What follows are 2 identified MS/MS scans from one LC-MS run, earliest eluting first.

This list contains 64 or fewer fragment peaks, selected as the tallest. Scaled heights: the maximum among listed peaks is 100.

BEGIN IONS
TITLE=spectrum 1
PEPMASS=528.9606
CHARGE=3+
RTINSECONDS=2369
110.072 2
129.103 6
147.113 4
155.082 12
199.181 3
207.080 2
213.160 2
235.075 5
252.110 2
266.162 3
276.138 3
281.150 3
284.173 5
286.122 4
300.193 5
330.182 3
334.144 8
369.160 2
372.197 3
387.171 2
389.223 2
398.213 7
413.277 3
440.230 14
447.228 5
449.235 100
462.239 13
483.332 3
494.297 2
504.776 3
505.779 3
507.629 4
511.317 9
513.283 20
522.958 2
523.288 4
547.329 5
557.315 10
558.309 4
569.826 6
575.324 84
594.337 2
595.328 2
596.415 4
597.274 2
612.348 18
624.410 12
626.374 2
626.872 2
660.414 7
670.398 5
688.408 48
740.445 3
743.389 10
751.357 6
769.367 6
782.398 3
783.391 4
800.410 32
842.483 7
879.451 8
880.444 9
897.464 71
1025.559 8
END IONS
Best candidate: KM[Oxidation]SVIIPGMTLNHK 99%
Chemical formula: C69H121N19O19S2
Error: +4.5 ppm
Bond coverage: 10 of 13
Protein: Tubby-related protein 3 (TULP3, O75386)
Order not fixed by the main ion series: K1-M2, S3-V4, T10-L11
Peak annotations: 147.113 y1 +K; 284.173 y2 +H; 398.213 y3 +N; 612.348 y5 +TL; 743.389 y6 +M; 372.197 y6++; 800.410 y7 +G; 897.464 y8 +P; 449.235 y8++; 505.779 y9++ +I; 276.138 b2 +KM[Oxidation]; 462.239 b4 +SV; 575.324 b5 +I; 688.408 b6 +I; 842.483 b8 +PG; 594.337 b11++ +MTL; 129.103 y1-H2O; 266.162 y2-H2O; 782.398 y7-H2O; 783.391 y7-NH3; 879.451 y8-H2O; 880.444 y8-NH3; 440.230 y8-H2O++; 557.315 b5-H2O; 624.410 b6-CH4SO; 670.398 b6-H2O; 547.329 a5; 660.414 a6; 507.629 parent-CH4SO+++; 522.958 parent-H2O+++; 523.288 parent-NH3+++; 155.082 internal PG; 207.080 internal M[Oxidation]S-CO; 213.160 internal VI; 235.075 internal M[Oxidation]S; 252.110 internal NH; 286.122 internal PGM; 300.193 internal SVI; 334.144 internal M[Oxidation]SV; 387.171 internal PGMT; 413.277 internal SVII; 447.228 internal M[Oxidation]SVI; 110.072 imm. H

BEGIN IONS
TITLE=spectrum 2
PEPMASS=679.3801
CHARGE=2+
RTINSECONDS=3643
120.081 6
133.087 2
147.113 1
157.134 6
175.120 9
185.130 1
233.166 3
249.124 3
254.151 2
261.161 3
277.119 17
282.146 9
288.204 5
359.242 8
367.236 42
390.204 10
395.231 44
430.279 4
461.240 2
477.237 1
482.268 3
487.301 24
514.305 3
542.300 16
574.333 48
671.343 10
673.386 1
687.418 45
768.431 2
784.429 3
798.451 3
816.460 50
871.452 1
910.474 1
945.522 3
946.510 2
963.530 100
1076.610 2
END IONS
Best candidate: [Gln->pyro-Glu]-QVAIFELSGAAIR 99%
Chemical formula: C62H100N16O18
Error: +4.0 ppm
Bond coverage: 10 of 12
Protein: Intraflagellar transport protein 140 homolog (IFT140, Q96RY7)
Order not fixed by the main ion series: Q1-A3
Peak annotations: 175.120 y1 +R; 288.204 y2 +I; 359.242 y3 +A; 430.279 y4 +A; 487.301 y5 +G; 574.333 y6 +S; 687.418 y7 +L; 816.460 y8 +E; 963.530 y9 +F; 482.268 y9++; 1076.610 y10 +I; 282.146 b3 +[Gln->pyro-Glu]-QVA; 395.231 b4 +I; 542.300 b5 +F; 671.343 b6 +E; 784.429 b7 +L; 871.452 b8 +S; 798.451 y8-H2O; 945.522 y9-H2O; 946.510 y9-NH3; 910.474 b9-H2O; 254.151 a3; 367.236 a4; 514.305 a5; 157.134 internal AI-CO; 185.130 internal AI; 233.166 internal IF-CO; 249.124 internal FE-CO; 261.161 internal IF; 277.119 internal FE; 390.204 internal IFE; 461.240 internal AIFE; 477.237 internal FELS; 120.081 imm. F

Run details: The sample was taken from Homo sapiens. Digestion was done with trypsin. These are HCD spectra.